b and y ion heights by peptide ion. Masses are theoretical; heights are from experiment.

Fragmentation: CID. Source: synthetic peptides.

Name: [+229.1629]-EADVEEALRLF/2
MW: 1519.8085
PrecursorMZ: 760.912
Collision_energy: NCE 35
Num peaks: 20
279.17 2 y2
359.21 18 b1
430.25 9 b2
435.27 4 y3
488.78 2 y8(2+)
545.28 100 b3
546.29 57 y9(2+)
548.36 5 y4
619.39 25 y5
621.83 91 b9(2+)
644.35 17 b4
748.44 12 y6
773.39 23 b5
877.48 5 y7
902.43 24 b6
973.47 15 b7
976.55 40 y8
1086.55 7 b8
1091.57 3 y9
1162.61 6 y10

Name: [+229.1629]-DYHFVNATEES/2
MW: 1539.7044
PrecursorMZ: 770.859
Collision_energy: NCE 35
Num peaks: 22
345.20 5 b1
446.23 5 b5(2+)
465.18 2 y4
503.25 19 b6(2+)
508.26 3 b2
536.22 1 y5
538.77 29 b7(2+)
589.30 10 b8(2+)
645.32 54 b3
650.26 4 y6
653.82 38 b9(2+)
718.34 100 b10(2+)
749.33 5 y7
792.39 13 b4
891.46 29 b5
896.40 2 y8
1005.50 10 b6
1033.46 1 y9
1076.54 13 b7
1177.58 3 b8
1196.52 3 y10
1306.63 1 b9

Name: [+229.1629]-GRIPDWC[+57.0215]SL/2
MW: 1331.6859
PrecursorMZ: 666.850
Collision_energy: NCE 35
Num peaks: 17
219.13 2 y2
287.19 2 b1
327.22 2 b4(2+)
379.16 3 y3
384.73 100 b5(2+)
443.29 11 b2
477.77 9 b6(2+)
556.38 11 b3
557.79 24 b7(2+)
565.24 9 y4
601.30 53 b8(2+)
768.46 48 b5
777.32 11 y6
890.41 3 y7
954.54 4 b6
1046.51 1 y8
1114.57 1 b7

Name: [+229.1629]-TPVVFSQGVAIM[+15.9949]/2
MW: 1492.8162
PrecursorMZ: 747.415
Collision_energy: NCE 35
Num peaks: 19
279.14 30 y2
331.22 15 b1
350.17 44 y3
449.24 7 y4
506.26 15 y5
527.34 41 b3
626.41 74 b4
634.32 19 y6
721.35 41 y7
773.48 85 b5
860.51 26 b6
868.42 22 y8
967.49 19 y9
988.57 33 b7
1045.59 11 b8
1144.66 100 b9
1163.61 7 y11
1215.69 74 b10
1328.78 26 b11

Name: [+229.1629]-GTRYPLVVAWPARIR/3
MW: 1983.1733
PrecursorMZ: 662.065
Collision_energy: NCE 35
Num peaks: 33
272.67 7 b3(2+)
306.70 9 y5(2+)
354.21 5 b4(2+)
399.74 9 y6(2+)
402.73 2 b5(2+)
435.26 7 y7(2+)
444.30 5 y3
459.27 12 b6(2+)
484.79 9 y8(2+)
508.81 19 b7(2+)
515.34 5 y4
534.33 2 y9(2+)
544.34 14 b3
558.34 49 b8(2+)
590.87 7 y10(2+)
593.86 100 b9(2+)
612.39 58 y5
639.40 19 y11(2+)
686.90 44 b10(2+)
720.93 7 y12(2+)
735.43 5 b11(2+)
770.95 5 b12(2+)
798.47 19 y6
798.98 9 y13(2+)
849.50 26 y14(2+)
869.51 16 y7
905.54 42 b14(2+)
917.54 5 b6
968.58 7 y8
1016.61 9 b7
1115.68 5 b8
1186.71 16 b9
1372.79 5 b10

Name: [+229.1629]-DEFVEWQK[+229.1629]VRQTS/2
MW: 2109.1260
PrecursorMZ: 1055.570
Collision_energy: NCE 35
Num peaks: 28
345.20 19 b1
474.24 18 b2
491.26 6 y4
590.33 4 y5
621.31 22 b3
631.36 6 y8(2+)
695.89 3 y9(2+)
720.38 18 b4
745.42 2 y10(2+)
760.91 4 b8(2+)
810.45 6 b9(2+)
818.95 18 y11(2+)
849.42 39 b5
883.48 100 y12(2+)
888.50 14 b10(2+)
947.58 14 y6
952.53 14 b11(2+)
1003.05 20 b12(2+)
1035.50 7 b6
1075.64 11 y7
1163.56 7 b7
1261.72 40 y8
1390.76 20 y9
1489.83 9 y10
1520.81 6 b8
1619.88 7 b9
1636.90 9 y11
1765.94 8 y12

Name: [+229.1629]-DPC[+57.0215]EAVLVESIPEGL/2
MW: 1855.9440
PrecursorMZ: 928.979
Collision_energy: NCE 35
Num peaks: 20
345.20 11 b1
415.22 65 y4
528.30 3 y5
602.28 2 b3
615.33 7 y6
731.32 2 b4
744.38 28 y7
802.36 3 b5
843.45 9 y8
901.43 31 b6
956.53 11 y9
1014.51 13 b7
1055.60 2 y10
1113.58 45 b8
1126.64 1 y11
1242.62 16 b9
1255.68 2 y12
1329.66 4 b10
1442.74 100 b11
1512.76 4 y14

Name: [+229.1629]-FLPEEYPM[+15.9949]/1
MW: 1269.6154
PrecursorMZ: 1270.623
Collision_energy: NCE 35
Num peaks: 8
377.24 3 b1
490.32 15 b2
716.42 9 b4
781.31 10 y6
845.46 41 b5
894.39 4 y7
1008.52 100 b6
1105.58 4 b7